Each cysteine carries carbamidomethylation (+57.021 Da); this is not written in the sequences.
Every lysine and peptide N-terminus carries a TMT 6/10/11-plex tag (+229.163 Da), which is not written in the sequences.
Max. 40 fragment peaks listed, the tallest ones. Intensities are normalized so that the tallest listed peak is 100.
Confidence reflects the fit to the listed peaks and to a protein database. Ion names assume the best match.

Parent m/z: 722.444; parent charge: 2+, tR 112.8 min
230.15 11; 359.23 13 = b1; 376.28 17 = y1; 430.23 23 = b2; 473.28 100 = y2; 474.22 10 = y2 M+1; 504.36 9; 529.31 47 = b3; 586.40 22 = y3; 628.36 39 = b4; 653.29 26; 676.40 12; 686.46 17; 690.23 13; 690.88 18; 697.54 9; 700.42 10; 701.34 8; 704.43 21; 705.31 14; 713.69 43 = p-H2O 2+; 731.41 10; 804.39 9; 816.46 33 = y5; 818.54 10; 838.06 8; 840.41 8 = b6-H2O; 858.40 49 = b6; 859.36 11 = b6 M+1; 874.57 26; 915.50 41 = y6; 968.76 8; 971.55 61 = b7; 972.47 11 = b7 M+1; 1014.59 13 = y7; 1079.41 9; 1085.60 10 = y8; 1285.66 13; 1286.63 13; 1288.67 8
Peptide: EAVVTEIPK
Confidence: 0.99
Modifications: only the fixed ones; Molecular formula: C60[13C]8H116N12[15N]2O19; Explained intensity: 66%; Bond coverage: 7 of 8; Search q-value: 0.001; Source protein: 60 kDa heat shock protein, mitochondrial (Hspd1, P63038); Position in protein: 543-551; Species: Mus musculus; Measured neutral mass: 1442.873 Da; Peptide ends: one end was not made by the enzyme

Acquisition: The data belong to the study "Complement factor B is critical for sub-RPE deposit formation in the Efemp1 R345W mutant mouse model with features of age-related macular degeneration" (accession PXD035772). The sample is from Mus musculus. For digestion, trypsin was used. Run on Orbitrap Fusion Lumos, fragmented with CID. Low-resolution MS/MS; allow 0.5 m/z on fragment masses.